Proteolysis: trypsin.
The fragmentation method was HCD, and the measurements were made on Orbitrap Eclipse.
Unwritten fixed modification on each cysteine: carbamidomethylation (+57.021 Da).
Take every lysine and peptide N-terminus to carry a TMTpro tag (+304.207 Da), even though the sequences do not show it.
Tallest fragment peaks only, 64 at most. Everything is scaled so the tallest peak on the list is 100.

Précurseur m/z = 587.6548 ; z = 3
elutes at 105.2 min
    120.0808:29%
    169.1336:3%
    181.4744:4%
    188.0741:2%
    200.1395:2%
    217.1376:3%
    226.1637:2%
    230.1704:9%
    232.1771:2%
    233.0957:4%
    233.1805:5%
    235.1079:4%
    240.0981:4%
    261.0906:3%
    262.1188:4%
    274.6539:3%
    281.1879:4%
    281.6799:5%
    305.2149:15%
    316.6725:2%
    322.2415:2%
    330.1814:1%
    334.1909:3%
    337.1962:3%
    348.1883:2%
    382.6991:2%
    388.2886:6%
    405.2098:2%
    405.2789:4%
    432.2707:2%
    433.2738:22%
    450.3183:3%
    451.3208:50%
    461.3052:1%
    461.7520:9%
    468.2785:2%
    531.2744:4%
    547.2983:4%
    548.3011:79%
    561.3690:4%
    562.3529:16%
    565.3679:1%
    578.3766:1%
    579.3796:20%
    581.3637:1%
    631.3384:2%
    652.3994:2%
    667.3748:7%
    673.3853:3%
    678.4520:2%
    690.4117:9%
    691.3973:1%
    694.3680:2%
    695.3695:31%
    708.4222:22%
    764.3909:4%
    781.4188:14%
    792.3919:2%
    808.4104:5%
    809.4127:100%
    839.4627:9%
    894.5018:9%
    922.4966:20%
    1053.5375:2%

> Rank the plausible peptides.
QDFNLMEQK
How sure: 99%
Runners-up: -

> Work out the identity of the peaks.
- Imm-F, 120.0808
- y1++, 226.1637
- internal ME-CO, 233.0957
- internal ME, 261.0906
- internal FN, 262.1188
- y2-NH3++, 281.6799
- intact tag, 305.2149
- a1, 405.2789
- b1, 433.2738
- y1, 451.3208
- b2-NH3, 531.2744
- b2, 548.3011
- y2-H2O, 561.3690
- y2-NH3, 562.3529
- y2, 579.3796
- a3, 667.3748
- y3-H2O, 690.4117
- y3-NH3, 691.3973
- b3, 695.3695
- y3, 708.4222
- a4, 781.4188
- b4-NH3, 792.3919
- b4, 809.4127
- y4, 839.4627
- a5, 894.5018
- b5, 922.4966
- b6, 1053.5375

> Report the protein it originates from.
Beta-adducin (ADD2, P35612, Homo sapiens), residues 43 to 51; it is shared, with other genes numbering 1.

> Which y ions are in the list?
y1, y2, y3 and y4.